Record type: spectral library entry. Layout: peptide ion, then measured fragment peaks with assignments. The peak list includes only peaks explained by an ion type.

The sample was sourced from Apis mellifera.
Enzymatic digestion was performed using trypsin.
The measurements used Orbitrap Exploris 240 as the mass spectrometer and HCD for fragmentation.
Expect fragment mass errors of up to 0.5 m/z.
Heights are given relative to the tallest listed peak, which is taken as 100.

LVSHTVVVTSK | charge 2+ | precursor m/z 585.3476
110.1   44 imm H,
129.2   59 y1-H2O,
147.3   62 y1,
185.2   100 a2,
195.1   10 b2-H2O,
213.2   45 b2,
216.2   17 y2-H2O,
234.2   61 y2,
282.3   11 b3-H2O,
300.2   16 b3,
335.3   62 y3,
434.4   38 y4,
435.3   12 y4 M+1,
533.4   14 y5,
619.4   24 b6-H2O,
736.5   17 b7,
835.5   9 b8
How sure: 0.99

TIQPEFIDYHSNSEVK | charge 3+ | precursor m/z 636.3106
147.2   27 y1,
187.3   100 a2,
215.2   20 b2,
246.2   18 y2,
343.2   10 b3,
462.3   8 y4,
554.4   6 b9++,
663.4   17 y6,
664.4   8 y6 M+1,
800.5   8 y7,
963.6   8 y8,
1078.6   11 y9
How sure: 0.99

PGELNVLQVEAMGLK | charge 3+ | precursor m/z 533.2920
147.3   40 y1,
155.2   18 b2,
159.3   32 y3++,
242.3   25 y2-H2O,
260.3   35 y2,
284.3   54 b3,
299.2   16 y3-H2O,
300.3   23 y3-NH3,
317.4   59 y3,
379.3   16 b4-H2O,
397.3   52 b4,
426.4   17 b8++,
448.3   37 y4,
511.3   100 b5,
512.4   30 b5 M+1,
519.4   54 y5,
520.4   18 y5 M+1,
610.4   100 b6,
611.4   34 b6 M+1,
648.4   56 y6,
649.4   21 y6 M+1,
747.5   64 y7,
748.5   25 y7 M+1,
875.6   47 y8,
876.5   22 y8 M+1
How sure: 0.99

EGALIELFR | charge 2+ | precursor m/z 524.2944
102.2   14 a1,
120.2   52 imm F,
157.2   16 y1-H2O,
159.2   19 a2,
169.2   24 b2-H2O,
175.2   39 y1,
187.2   46 b2,
240.2   15 b3-H2O,
258.2   33 b3,
305.2   21 y2-NH3,
322.3   23 y2,
353.3   21 b4-H2O,
371.2   11 b4,
435.3   39 y3,
436.4   13 y3 M+1,
564.3   100 y4,
565.3   29 y4 M+1,
677.5   84 y5,
678.5   32 y5 M+1,
790.6   26 y6,
791.5   10 y6 M+1,
861.6   10 y7
How sure: 0.99